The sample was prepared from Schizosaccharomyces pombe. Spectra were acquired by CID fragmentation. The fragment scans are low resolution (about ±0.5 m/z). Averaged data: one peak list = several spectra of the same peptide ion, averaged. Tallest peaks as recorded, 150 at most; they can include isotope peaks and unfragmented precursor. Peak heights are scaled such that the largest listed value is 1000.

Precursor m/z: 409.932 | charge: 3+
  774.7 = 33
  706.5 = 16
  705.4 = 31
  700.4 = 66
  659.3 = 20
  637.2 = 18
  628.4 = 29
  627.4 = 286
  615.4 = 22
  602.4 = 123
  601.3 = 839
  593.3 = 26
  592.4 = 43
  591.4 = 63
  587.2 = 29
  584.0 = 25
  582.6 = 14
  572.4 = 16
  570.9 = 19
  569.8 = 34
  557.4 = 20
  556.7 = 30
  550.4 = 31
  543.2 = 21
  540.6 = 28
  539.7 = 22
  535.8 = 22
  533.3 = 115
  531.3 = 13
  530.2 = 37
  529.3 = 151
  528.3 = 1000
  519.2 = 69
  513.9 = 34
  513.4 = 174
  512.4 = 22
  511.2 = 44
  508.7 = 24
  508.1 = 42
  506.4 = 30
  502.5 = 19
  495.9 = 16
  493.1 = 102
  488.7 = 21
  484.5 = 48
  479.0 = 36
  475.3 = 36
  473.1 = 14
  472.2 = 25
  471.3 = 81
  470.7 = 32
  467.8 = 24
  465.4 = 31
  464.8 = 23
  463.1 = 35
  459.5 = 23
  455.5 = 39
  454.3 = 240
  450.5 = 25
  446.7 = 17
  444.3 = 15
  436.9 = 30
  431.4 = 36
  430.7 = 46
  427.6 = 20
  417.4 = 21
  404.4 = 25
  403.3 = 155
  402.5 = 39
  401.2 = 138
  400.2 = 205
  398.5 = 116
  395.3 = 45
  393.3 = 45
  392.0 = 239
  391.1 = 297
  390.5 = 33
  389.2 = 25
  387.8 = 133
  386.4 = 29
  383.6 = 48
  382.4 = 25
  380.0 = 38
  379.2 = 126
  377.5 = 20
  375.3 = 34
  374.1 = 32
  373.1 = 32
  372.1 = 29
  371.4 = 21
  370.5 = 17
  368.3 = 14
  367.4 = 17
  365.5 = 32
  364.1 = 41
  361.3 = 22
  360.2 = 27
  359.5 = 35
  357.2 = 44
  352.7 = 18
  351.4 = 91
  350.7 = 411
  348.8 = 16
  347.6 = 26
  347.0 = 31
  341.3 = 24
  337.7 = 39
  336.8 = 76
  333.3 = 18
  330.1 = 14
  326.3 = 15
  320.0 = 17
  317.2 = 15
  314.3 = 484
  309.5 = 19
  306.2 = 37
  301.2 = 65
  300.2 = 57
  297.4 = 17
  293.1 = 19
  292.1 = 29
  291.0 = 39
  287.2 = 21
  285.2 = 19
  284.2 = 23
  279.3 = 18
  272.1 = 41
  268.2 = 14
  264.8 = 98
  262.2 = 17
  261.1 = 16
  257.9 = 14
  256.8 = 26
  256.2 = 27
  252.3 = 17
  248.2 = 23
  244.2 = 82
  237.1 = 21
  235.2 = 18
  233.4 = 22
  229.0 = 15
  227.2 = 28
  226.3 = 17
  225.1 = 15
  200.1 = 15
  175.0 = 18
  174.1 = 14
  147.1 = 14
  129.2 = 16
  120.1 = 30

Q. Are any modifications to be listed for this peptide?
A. No modifications to list.

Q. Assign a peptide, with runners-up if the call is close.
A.
* KVILFVGNLPK	high

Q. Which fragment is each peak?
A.
* 120.1 = imm. F
* 244.2 = y2
* 264.8 = y5++
* 314.3 = y6++
* 341.3 = b3
* 350.7 = b6++
* 357.2 = y3
* 379.2 = b7++
* 387.8 = y7++
* 454.3 = b4
* 471.3 = y4
* 472.2 = y4 isotope
* 493.1 = b9++
* 528.3 = y5
* 529.3 = y5 isotope
* 601.3 = b5
* 602.4 = b5 isotope
* 627.4 = y6
* 628.4 = y6 isotope
* 700.4 = b6

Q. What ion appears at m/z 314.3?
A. m/z: 314.3 | Ion: y6++ | Description: the last 6 residues (VGNLPK), charge 2+

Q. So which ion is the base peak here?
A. You are looking at y5 at m/z 528.3, which corresponds to the last 5 residues (GNLPK), charge 1+.

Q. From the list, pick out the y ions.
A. y2, y3, y4, y5, y6 and y7.

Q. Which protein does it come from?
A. Uncharacterized RNA-binding protein C365.04c (SPBC365.04c, Q9Y7Y3), residues 91 to 101.